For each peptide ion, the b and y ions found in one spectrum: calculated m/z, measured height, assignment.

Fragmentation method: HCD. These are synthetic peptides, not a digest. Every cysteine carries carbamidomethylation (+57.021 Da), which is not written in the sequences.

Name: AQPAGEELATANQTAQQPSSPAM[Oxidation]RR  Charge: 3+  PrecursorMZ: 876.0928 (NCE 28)
175.12 <21> (y1)
200.10 <343> (b2)
297.16 <27> (b3)
368.19 <18> (b4)
459.23 <44> (y8++)
737.36 <34> (y13++)
794.39 <64> (y14++)
829.91 <95> (y15++)
880.43 <276> (y16++)
915.95 <349> (y17++)
917.46 <36> (y8)
972.49 <215> (y18++)
1037.01 <161> (y19++)
1101.53 <78> (y20++)
1130.04 <354> (y21++)
1165.56 <204> (y22++)
1173.58 <36> (y10)
1214.09 <999> (y23++)

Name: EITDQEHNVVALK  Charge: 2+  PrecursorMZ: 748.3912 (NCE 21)
147.11 <219> (y1)
243.13 <106> (b2)
260.20 <178> (y2)
331.23 <320> (y3)
344.18 <33> (b3)
430.30 <138> (y4)
459.21 <74> (b4)
519.29 <104> (y9++)
529.37 <31> (y5)
533.74 <35> (b9++)
576.80 <184> (y10++)
583.28 <49> (b10++)
587.27 <59> (b5)
618.80 <253> (b11++)
627.33 <999> (y11++)
643.41 <112> (y6)
675.34 <81> (b12++)
683.87 <138> (y12++)
716.31 <85> (b6)
780.47 <220> (y7)
853.37 <62> (b7)
909.52 <147> (y8)
967.41 <53> (b8)
1037.57 <83> (y9)
1066.48 <113> (b9)
1152.60 <70> (y10)
1165.55 <190> (b10)
1236.59 <185> (b11)
1253.65 <127> (y11)
1349.67 <222> (b12)

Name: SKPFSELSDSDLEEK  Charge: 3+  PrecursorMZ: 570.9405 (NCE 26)
147.11 <44> (y1)
216.13 <324> (b2)
259.64 <12> (y4++)
276.16 <125> (y2)
317.16 <11> (y5++)
338.67 <79> (b6++)
360.67 <39> (y6++)
395.21 <67> (b7++)
405.20 <84> (y3)
418.19 <37> (y7++)
438.73 <65> (b8++)
460.26 <45> (b4)
461.70 <109> (y8++)
496.24 <21> (b9++)
518.28 <149> (y4)
539.76 <23> (b10++)
547.29 <46> (b5)
597.27 <15> (b11++)
633.31 <233> (y5)
676.33 <725> (b6)
720.34 <548> (y6)
748.34 <256> (y13++)
789.41 <241> (b7)
835.37 <630> (y7)
876.45 <43> (b8)
922.40 <999> (y8)
991.47 <37> (b9)
1035.48 <107> (y9)
1193.53 <26> (b11)
1251.56 <29> (y11)

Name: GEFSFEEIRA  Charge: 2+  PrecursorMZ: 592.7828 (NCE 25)
187.07 <419> (b2)
246.16 <200> (y2)
334.14 <253> (b3)
359.24 <157> (y3)
382.70 <90> (y6++)
421.17 <181> (b4)
426.22 <23> (y7++)
488.28 <270> (y4)
499.75 <667> (y8++)
548.26 <64> (b9++)
564.27 <9> (y9++)
568.24 <44> (b5)
617.33 <642> (y5)
697.28 <30> (b6)
764.39 <754> (y6)
826.33 <28> (b7)
851.43 <999> (y7)
939.41 <25> (b8)
998.49 <454> (y8)

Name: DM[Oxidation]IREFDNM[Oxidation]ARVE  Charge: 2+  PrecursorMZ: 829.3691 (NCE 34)
148.06 <189> (y1)
247.13 <286> (y2)
263.07 <532> (b2)
376.15 <62> (b3)
403.23 <171> (y3)
474.27 <324> (y4)
519.22 <75> (b8++)
592.74 <73> (b9++)
621.30 <98> (y5)
641.80 <53> (y10++)
698.34 <202> (y11++)
706.31 <199> (b11++)
735.35 <999> (y6)
755.84 <66> (b12++)
771.86 <545> (y12++)
808.37 <109> (b6)
850.37 <107> (y7)
923.39 <600> (b7)
997.44 <111> (y8)
1037.44 <101> (b8)
1126.48 <133> (y9)

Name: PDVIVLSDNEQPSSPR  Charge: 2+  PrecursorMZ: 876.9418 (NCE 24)
175.12 <20> (y1)
213.09 <280> (b2)
272.17 <251> (y2)
312.16 <954> (b3)
359.20 <121> (y3)
425.24 <763> (b4)
446.24 <48> (y4)
524.31 <784> (b5)
543.29 <999> (y5)
615.29 <11> (y11++)
637.39 <384> (b6)
664.83 <15> (y12++)
671.35 <190> (y6)
721.37 <15> (y13++)
724.42 <103> (b7)
800.39 <67> (y7)
839.45 <65> (b8)
914.43 <158> (y8)
953.49 <24> (b9)
1029.46 <211> (y9)
1082.54 <69> (b10)
1116.49 <750> (y10)
1210.59 <197> (b11)
1229.58 <646> (y11)
1328.64 <402> (y12)
1394.68 <27> (b13)
1441.73 <94> (y13)
1481.71 <27> (b14)
1540.80 <17> (y14)

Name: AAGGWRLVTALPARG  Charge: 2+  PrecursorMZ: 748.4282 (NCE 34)
143.08 <120> (b2)
400.23 <668> (y4)
584.35 <204> (y6)
599.30 <206> (b6)
685.40 <796> (y7)
710.91 <616> (b14++)
784.47 <624> (y8)
897.55 <537> (y9)
983.54 <525> (b10)
1096.63 <999> (b11)

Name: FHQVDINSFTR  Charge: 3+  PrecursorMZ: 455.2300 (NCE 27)
175.12 <74> (y1)
212.12 <20> (y3++)
255.64 <34> (y4++)
256.63 <5> (b4++)
276.17 <338> (y2)
285.13 <309> (b2)
312.66 <14> (y5++)
314.15 <168> (b5++)
369.20 <5> (y6++)
370.69 <11> (b6++)
413.19 <254> (b3)
423.24 <349> (y3)
427.71 <7> (b7++)
471.23 <20> (b8++)
510.27 <732> (y4)
512.26 <165> (b4)
624.31 <570> (y5)
627.29 <999> (b5)
737.39 <34> (y6)
740.37 <237> (b6)
852.42 <4> (y7)
854.42 <55> (b7)
941.45 <15> (b8)

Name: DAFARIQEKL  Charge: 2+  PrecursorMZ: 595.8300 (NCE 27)
132.10 <66> (y1)
187.07 <238> (b2)
260.20 <439> (y2)
334.14 <168> (b3)
389.24 <155> (y3)
401.71 <19> (b7++)
405.18 <38> (b4)
429.26 <29> (y7++)
466.24 <47> (b8++)
502.80 <349> (y8++)
517.30 <53> (y4)
530.28 <197> (b9++)
538.32 <624> (y9++)
561.28 <169> (b5)
630.38 <57> (y5)
674.36 <196> (b6)
786.48 <80> (y6)
802.42 <595> (b7)
857.52 <190> (y7)
931.46 <999> (b8)
1004.59 <113> (y8)
1059.56 <100> (b9)

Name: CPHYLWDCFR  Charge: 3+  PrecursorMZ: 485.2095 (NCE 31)
175.12 <128> (y1)
198.08 <9> (b3++)
241.61 <28> (y3++)
258.09 <10> (b2)
279.61 <51> (b4++)
299.13 <13> (y4++)
322.19 <126> (y2)
392.17 <7> (y5++)
395.15 <292> (b3)
482.22 <621> (y3)
486.71 <12> (b7++)
558.21 <322> (b4)
597.24 <999> (y4)
671.30 <295> (b5)
783.32 <488> (y5)
896.41 <46> (y6)
972.40 <10> (b7)
1059.47 <31> (y7)

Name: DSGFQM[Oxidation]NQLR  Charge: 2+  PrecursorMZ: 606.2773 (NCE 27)
175.12 <405> (y1)
203.07 <159> (b2)
260.09 <347> (b3)
288.20 <354> (y2)
339.17 <3> (y5++)
403.20 <440> (y6++)
407.16 <216> (b4)
416.26 <165> (y3)
476.74 <389> (y7++)
505.25 <358> (y8++)
530.30 <519> (y4)
535.21 <86> (b5)
548.76 <151> (y9++)
677.34 <813> (y5)
682.25 <52> (b6)
796.29 <20> (b7)
805.40 <999> (y6)
924.35 <35> (b8)
952.47 <108> (y7)
1009.49 <175> (y8)
1037.44 <28> (b9)

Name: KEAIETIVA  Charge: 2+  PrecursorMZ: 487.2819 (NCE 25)
189.12 <296> (y2)
258.14 <5> (b2)
302.21 <5> (y3)
329.18 <4> (b3)
336.68 <19> (b6++)
393.22 <76> (b7++)
403.26 <5> (y4)
442.27 <23> (b4)
442.76 <39> (b8++)
532.30 <5> (y5)
571.31 <32> (b5)
672.36 <270> (b6)
785.44 <999> (b7)
884.51 <109> (b8)

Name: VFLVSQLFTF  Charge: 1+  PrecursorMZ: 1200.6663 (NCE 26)
247.14 <144> (b2)
267.13 <54> (y2)
360.23 <556> (b3)
414.20 <61> (y3)
459.30 <297> (b4)
527.29 <45> (y4)
546.33 <91> (b5)
655.34 <101> (y5)
674.39 <584> (b6)
787.47 <999> (b7)
841.45 <43> (y7)
934.54 <344> (b8)
954.53 <33> (y8)
1035.59 <181> (b9)